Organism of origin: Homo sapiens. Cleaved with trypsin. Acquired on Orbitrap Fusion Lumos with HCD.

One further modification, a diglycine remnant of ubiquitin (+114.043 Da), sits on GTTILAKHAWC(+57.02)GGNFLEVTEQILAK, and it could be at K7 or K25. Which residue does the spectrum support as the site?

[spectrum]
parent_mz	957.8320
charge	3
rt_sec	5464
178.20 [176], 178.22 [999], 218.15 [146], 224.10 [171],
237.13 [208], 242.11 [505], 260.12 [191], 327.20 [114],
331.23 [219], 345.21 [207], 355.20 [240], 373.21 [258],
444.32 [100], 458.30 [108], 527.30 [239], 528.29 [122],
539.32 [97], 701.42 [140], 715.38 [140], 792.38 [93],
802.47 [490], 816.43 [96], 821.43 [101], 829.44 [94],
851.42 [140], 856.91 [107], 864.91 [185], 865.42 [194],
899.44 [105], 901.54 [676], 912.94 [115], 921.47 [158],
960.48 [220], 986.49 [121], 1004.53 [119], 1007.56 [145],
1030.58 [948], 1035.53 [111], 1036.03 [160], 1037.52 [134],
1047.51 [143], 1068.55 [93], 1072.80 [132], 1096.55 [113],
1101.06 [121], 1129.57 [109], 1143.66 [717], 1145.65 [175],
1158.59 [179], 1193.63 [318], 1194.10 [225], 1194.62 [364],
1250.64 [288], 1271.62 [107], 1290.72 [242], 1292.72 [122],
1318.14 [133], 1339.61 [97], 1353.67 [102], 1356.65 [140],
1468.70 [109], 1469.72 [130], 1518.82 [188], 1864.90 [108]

Putting the modification on K7 matches y_8+ at 901.54, y_9+ at 1030.58 and y_10+ at 1143.66; putting it on K25 does not. The modification is assigned to K7: GTTILAK(+114.04)HAWC(+57.02)GGNFLEVTEQILAK.

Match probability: 0.99
Identified fragments:
1030.58 → y_9+
1143.66 → y_10+
901.54 → y_8+
242.11 → b_3-H2O+
802.47 → y_7+
1194.62 → b_10+ isotope
1193.63 → b_10+
373.21 → b_4+
1290.72 → y_11+
355.20 → b_4-H2O+
331.23 → y_3+
345.21 → a_4+
260.12 → b_3+
1518.82 → y_14+
864.91 → b_15++
1036.03 → b_18++ isotope
921.47 → b_16++
218.15 → y_2+
1007.56 → b_9+
701.42 → y_6+
912.94 → b_16-NH3++
1035.53 → b_18++
1864.90 → y_16+
1353.67 → b_11+
444.32 → y_4+
539.32 → b_6-H2O+